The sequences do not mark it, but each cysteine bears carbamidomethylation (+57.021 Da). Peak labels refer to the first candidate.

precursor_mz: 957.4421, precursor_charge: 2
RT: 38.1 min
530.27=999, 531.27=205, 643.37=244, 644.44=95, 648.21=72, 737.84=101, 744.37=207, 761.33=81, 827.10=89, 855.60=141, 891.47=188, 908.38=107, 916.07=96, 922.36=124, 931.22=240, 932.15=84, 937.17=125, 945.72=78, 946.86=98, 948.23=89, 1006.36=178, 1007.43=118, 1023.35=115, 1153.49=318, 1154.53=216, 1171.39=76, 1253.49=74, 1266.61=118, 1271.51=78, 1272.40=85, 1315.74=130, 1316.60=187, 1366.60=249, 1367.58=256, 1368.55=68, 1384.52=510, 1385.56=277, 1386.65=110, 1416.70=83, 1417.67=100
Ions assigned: {"530.27": "y4", "643.37": "y5 +L", "744.37": "y6 +T", "891.47": "y7 +F", "1153.49": "y9 +FD", "1266.61": "y10 +I", "827.10": "y13(2+) +PCE", "855.60": "y14(2+) +G", "648.21": "b6", "761.33": "b7 +I", "908.38": "b8 +F", "1023.35": "b9 +D", "1271.51": "b11 +FT", "1384.52": "b12 +L", "1253.49": "b11-18", "1366.60": "b12-18", "1006.36": "y8 or b9-17", "948.23": "prec-18(2+)", "531.27": "y4 isotope", "644.44": "y5 isotope", "1154.53": "y9 isotope", "1385.56": "b12 isotope"}
Proposed peptide: FGGPCEIFDFTLPEER (very high)
Mods: only the fixed ones
Molecular formula: C87H124N20O27S
Monoisotopic mass: 1912.8666 Da
Backbone bonds with an ion: 9 of 15
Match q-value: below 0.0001
Source protein: Ferredoxin (B2M23_18370, A0AAC9W4P8)
Species: Eubacterium limosum
Observed mass: 1912.870 Da
Stretches of unproven order: F1-G2, P4-E6, P13-R16

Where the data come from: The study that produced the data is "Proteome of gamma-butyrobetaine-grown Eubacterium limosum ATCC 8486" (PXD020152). Species of origin: Eubacterium limosum. Recorded for this sample: strain: ATCC 8486; genome: CP019962.1; material: cells; treatment: gamma-butyrobetaine as growth substrate; dose: 50 mM; medium: defined anaerobic low salt medium. Protease for the digest: trypsin. Spectra were acquired on Orbitrap Fusion. The fragment scans are low resolution (about ±0.5 m/z).